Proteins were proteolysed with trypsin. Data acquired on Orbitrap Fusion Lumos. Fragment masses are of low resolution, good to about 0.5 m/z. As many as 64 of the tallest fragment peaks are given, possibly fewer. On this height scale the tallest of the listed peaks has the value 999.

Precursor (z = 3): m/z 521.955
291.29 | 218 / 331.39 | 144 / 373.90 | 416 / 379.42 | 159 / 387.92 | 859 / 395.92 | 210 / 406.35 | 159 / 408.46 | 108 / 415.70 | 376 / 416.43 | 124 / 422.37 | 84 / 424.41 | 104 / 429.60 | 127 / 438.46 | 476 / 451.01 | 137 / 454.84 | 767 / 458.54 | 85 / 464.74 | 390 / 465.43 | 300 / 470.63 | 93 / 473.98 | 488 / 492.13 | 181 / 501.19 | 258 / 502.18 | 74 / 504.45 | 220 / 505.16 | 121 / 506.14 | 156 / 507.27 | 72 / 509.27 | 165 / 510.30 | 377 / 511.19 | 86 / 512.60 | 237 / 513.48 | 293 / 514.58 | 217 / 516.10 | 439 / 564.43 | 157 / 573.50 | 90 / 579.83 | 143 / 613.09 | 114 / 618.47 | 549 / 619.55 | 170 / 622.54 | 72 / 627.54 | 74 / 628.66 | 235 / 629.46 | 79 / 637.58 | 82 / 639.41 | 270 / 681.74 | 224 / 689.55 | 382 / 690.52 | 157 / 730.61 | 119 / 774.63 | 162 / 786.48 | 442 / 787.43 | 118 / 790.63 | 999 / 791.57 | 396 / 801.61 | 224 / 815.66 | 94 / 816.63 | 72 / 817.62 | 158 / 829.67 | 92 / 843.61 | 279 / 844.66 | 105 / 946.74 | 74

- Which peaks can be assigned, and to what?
  y3 291.29 | y4 406.35 | y6 618.47 | y7 689.55 | y8 790.63 | y8^2 395.92 | y10^2 501.19 | b5 564.43 | b6^2 331.39 | b7 774.63 | b7^2 387.92 | b8^2 438.46 | b9 946.74 | b9^2 473.98 | b12^2 637.58 | prec-18^3 516.10 | y6 iso1 619.55 | y8 iso1 791.57

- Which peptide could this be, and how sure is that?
  AIHNQPLTAVIDGSK (prob. 0.99)